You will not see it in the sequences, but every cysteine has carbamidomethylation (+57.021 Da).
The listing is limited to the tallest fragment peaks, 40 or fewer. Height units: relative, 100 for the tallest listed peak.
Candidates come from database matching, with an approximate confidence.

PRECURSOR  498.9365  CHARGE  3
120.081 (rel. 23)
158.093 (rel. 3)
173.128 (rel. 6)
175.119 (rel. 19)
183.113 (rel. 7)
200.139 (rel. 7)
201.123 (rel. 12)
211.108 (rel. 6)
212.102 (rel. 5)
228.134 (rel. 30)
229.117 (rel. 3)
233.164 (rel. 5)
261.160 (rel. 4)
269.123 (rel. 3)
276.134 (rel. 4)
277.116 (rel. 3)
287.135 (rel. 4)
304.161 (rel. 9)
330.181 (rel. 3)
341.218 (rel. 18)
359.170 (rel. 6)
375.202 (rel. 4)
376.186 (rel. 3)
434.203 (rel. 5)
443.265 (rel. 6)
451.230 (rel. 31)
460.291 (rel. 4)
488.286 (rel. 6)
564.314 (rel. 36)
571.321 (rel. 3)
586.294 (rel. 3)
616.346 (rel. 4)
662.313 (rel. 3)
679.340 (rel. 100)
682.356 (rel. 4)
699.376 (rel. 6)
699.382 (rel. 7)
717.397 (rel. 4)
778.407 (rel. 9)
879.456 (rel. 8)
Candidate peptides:
* LNLFQTVDLFER | almost certain, 99%
Modifications: none
Precursor error: -0.1 ppm
Protein match: Calponin-homology (CH) domain-containing protein (NEMVEDRAFT_v1g200103, A7RPE4)
Organism: Nematostella vectensis
Residues whose order the peaks leave open: L1-N2
Ions assigned: Imm-F 120.081; y1-NH3 158.093; TV-CO internal 173.128; y1 175.119; TV-H2O internal 183.113; a2 200.139; TV internal 201.123; b2-NH3 211.108; b2 228.134; DL internal 229.117; LF-CO internal 233.164; LF internal 261.160; FQ internal 276.134; FE internal 277.116; y2-NH3 287.135; y2 304.161; b3 341.218; NLF internal 375.202; DLF internal 376.186; y3-NH3 434.203; y3 451.230; a4 460.291; b4 488.286; y4 564.314; b5 616.346; y5-NH3 662.313; y5 679.340; y11-H2O++ 682.356; b6-H2O 699.382; b6 717.397; y6 778.407; y7 879.456

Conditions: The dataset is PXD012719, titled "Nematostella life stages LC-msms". Species: Nematostella vectensis. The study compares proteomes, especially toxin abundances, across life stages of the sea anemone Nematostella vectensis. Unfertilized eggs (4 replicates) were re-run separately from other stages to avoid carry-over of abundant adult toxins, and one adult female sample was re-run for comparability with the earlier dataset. Digestion was done with trypsin. Tandem mass spectra were obtained on Q Exactive. Multiply charged fragments may be listed at their singly charged m/z, since the data were charge-deconvoluted.